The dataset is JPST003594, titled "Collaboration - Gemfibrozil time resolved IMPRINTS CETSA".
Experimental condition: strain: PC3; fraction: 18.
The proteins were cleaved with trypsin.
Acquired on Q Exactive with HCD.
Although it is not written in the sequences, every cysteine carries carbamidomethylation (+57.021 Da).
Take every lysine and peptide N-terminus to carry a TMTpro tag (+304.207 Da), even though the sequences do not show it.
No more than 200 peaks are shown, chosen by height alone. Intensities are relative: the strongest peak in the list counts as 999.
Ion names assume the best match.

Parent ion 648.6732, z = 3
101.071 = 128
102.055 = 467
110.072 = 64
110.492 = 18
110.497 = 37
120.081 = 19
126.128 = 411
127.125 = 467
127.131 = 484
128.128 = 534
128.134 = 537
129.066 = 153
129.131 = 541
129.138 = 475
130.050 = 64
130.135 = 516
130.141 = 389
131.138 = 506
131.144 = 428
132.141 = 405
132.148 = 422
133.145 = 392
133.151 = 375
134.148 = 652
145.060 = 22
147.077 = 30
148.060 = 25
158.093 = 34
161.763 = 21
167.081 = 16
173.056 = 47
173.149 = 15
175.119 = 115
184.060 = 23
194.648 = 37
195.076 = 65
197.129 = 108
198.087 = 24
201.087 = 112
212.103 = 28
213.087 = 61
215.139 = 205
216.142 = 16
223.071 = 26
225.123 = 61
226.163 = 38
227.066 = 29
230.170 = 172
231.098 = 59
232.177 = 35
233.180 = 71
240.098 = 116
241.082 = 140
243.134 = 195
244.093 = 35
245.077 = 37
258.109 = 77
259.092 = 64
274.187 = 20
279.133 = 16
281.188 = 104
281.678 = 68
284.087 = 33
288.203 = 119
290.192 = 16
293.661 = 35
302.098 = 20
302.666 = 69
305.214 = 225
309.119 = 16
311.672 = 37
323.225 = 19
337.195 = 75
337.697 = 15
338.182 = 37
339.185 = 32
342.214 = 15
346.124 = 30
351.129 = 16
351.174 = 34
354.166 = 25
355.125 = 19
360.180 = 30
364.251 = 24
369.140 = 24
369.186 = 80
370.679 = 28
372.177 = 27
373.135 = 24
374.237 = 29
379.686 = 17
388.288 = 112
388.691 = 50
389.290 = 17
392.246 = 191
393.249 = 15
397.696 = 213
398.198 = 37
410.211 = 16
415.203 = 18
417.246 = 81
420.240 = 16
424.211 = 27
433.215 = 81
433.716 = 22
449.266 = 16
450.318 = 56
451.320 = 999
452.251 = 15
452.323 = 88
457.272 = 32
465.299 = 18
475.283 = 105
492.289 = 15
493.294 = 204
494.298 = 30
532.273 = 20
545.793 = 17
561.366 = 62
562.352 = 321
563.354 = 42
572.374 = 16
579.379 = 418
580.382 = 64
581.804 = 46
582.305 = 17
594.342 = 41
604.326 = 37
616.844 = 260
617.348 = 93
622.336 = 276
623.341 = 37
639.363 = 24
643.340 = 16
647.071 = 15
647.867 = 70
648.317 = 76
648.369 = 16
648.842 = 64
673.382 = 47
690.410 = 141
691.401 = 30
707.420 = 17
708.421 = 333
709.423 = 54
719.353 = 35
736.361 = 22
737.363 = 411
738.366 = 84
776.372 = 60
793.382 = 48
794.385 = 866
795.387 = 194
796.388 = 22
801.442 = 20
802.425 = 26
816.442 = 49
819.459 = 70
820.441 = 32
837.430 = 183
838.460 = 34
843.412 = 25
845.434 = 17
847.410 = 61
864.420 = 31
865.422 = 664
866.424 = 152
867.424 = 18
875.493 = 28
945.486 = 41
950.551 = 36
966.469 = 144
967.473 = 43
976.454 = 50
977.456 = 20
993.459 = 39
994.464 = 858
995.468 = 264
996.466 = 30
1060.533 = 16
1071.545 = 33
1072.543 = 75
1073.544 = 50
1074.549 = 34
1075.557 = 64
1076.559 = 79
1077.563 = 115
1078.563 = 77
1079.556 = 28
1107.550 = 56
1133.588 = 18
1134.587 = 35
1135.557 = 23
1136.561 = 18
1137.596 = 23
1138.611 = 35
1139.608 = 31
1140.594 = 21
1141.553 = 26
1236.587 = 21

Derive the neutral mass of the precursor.
From (m/z − 1.00728) × 3 we get 1942.998 Da.

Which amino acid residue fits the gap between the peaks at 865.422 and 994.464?
The interval measures 129.042 and matches glutamate (E), residue mass 129.043.

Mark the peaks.
451.320 (y1), 794.385 (b5), 994.464 (b7), 865.422 (b6), 134.148 (tag reporter), 129.131 (tag reporter), 128.134 (tag reporter), 128.128 (tag reporter), 130.135 (tag reporter), 131.138 (tag reporter), 127.131 (tag reporter), 129.138 (tag reporter), 102.055 (imm(E)), 127.125 (tag reporter), 131.144 (tag reporter), 132.148 (tag reporter), 579.379 (y2), 126.128 (tag reporter), 737.363 (b4), 132.141 (tag reporter), 133.145 (tag reporter), 130.141 (tag reporter), 133.151 (tag reporter), 708.421 (y3), 562.352 (y2-NH3), 622.336 (b3), 995.468 (b7 13C), 305.214 (cleaved tag), 215.139 (internal EL-CO), 493.294 (b2), 243.134 (internal EL), 795.387 (b5 13C), 392.246 (b1), 837.430 (a6), 129.066 (internal GA), 866.424 (b6 13C), 966.469 (a7), 690.410 (y3-H2O), 241.082 (internal EE-H2O), 101.071 (imm(Q)), 240.098 (internal EQ-H2O), 201.087 (internal AE), 475.283 (b2-H2O), 452.323 (y1 13C), 738.366 (b4 13C), 258.109 (internal EQ), 819.459 (y4-H2O), 281.678 (y2-NH3^2+), 580.382 (y2 13C), 259.092 (internal EE), 561.366 (y2-H2O), 225.123 (internal EL-H2O), 213.087 (internal TE-H2O), 847.410 (b6-H2O), 776.372 (b5-H2O), 231.098 (internal TE), 1107.550 (b8), 709.423 (y3 13C), 976.454 (b7-H2O), 173.056 (internal DG), 967.473 (a7 13C), 563.354 (y2-NH3 13C), 594.342 (a3), 226.163 (y1^2+), 245.077 (internal ED), 623.341 (b3 13C), 604.326 (y8^2+), 950.551 (y5), 719.353 (b4-H2O), 244.093 (internal DGA), 284.087 (internal EDG-H2O), 820.441 (y4-NH3), 691.401 (y3-NH3), 996.466 (b7 13C2), 346.124 (internal TED), 494.298 (b2 13C), 227.066 (internal ED-H2O), 1079.556 (a8), 372.177 (internal ELE), 354.166 (internal ELE-H2O), 373.135 (internal EDGA), 364.251 (a1), 796.388 (b5 13C2), 145.060 (internal DG-CO), 1236.587 (b9), 977.456 (b7-H2O 13C), 302.098 (internal EDG), 867.424 (b6 13C2), 465.299 (a2), 216.142 (internal EL-CO 13C), 290.192 (y2^2+), 393.249 (b1 13C)

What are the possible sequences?
#1 STEDGAELEEQK, 0.99

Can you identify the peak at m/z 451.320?
What appears at m/z 451.320 is y1, namely the last residue (K), charge 1+.